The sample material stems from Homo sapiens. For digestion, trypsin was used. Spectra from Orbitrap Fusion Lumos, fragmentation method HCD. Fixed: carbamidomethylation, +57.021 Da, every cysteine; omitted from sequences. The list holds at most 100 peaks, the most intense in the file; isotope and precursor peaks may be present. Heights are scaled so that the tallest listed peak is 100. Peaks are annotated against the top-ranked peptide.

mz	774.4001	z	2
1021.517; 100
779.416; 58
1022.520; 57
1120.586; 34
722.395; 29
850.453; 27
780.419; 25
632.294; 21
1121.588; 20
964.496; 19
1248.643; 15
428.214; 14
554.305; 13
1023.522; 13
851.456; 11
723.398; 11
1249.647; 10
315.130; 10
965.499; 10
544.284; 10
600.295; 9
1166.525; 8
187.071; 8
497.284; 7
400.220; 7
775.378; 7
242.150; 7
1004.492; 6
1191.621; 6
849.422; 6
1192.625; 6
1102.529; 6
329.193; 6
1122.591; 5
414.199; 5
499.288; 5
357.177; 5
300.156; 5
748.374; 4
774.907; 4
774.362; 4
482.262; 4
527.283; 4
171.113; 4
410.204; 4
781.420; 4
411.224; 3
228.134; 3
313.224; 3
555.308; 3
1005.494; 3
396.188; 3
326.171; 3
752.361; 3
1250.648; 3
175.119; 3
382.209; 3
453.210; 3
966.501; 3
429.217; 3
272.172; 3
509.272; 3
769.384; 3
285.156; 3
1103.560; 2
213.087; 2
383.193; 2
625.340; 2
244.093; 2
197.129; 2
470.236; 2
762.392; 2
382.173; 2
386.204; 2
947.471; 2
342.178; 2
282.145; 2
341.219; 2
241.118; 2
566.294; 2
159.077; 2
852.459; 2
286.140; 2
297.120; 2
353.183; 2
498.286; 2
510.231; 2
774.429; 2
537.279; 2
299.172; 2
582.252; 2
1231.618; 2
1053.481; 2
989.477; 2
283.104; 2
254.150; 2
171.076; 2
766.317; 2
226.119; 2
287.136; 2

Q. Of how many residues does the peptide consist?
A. It contains 18 residues.

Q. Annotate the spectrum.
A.
mz,ion
175.119,y1
272.172,y2
329.193,y3
497.284,y5
554.305,y6
625.340,y7
722.395,y8
779.416,y9
850.453,y10
964.496,y11
1021.517,y12
1120.586,y13
1191.621,y14
1248.643,y15
187.071,b2
300.156,b3
357.177,b4
428.214,b5
527.283,b6
769.384,b9
537.279,y6-NH3
762.392,y9-NH3
947.471,y11-NH3
1004.492,y12-NH3
1103.560,y13-NH3
1231.618,y15-NH3
282.145,b3-H2O
410.204,b5-H2O
509.272,b6-H2O
566.294,b7-H2O
752.361,b9-NH3
159.077,a2
400.220,a5
499.288,a6
171.113,int. IG
226.119,int. AGP
228.134,int. GAV
242.150,int. IGA
285.156,int. GAVG
341.219,int. IGAV
342.178,int. AVGN
429.217,b5 isotope
498.286,y5 isotope
555.308,y6 isotope
723.398,y8 isotope
780.419,y9 isotope
781.420,y9 2nd isotope
851.456,y10 isotope
852.459,y10 2nd isotope
965.499,y11 isotope
966.501,y11 2nd isotope
1005.494,y12-NH3 isotope
1022.520,y12 isotope
1023.522,y12 2nd isotope
1121.588,y13 isotope
1122.591,y13 2nd isotope
1192.625,y14 isotope
1249.647,y15 isotope
1250.648,y15 2nd isotope

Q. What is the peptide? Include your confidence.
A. GEIGAVGNAGPAGPAGPR
Certainty: confident

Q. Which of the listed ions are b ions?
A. b2, b3, b4, b5, b6 and b9.

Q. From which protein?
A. Collagen alpha-2(I) chain (COL1A2, P08123), residues 265 to 282.